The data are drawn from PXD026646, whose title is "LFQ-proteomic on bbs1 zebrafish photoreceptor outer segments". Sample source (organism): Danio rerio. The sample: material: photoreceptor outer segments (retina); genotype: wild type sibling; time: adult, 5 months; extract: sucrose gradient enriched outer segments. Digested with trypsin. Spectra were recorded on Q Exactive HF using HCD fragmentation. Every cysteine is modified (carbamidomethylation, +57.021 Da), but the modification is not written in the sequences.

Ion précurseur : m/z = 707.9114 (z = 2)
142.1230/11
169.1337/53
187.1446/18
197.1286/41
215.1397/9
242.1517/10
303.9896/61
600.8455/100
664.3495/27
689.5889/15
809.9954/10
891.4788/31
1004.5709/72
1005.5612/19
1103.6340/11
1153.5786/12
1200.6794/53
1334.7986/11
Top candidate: LTPVLNLLTESSK (0.90)
Mods: none | Elemental formula: C63H111N15O21 | Monoisotopic mass: 1413.8079 Da | Precursor mass error: +0.2 ppm | Explained intensity: 64% | Cleavages seen: 5 of 12 | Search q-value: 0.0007 | Protein match: Synembryn (si:ch211-195b15.7, A0A8M3AY41) | Residues: 520-532 | Taxon: Danio rerio | Residues the ladder does not order: L1-T2, N6-L7, L8-K13
Fragment annotation:
y6 664.35
y8 891.48
y9 1004.57
y10 1103.63
y11 1200.68
y11^2 600.85
b2 215.14
b2-18 197.13
a2 187.14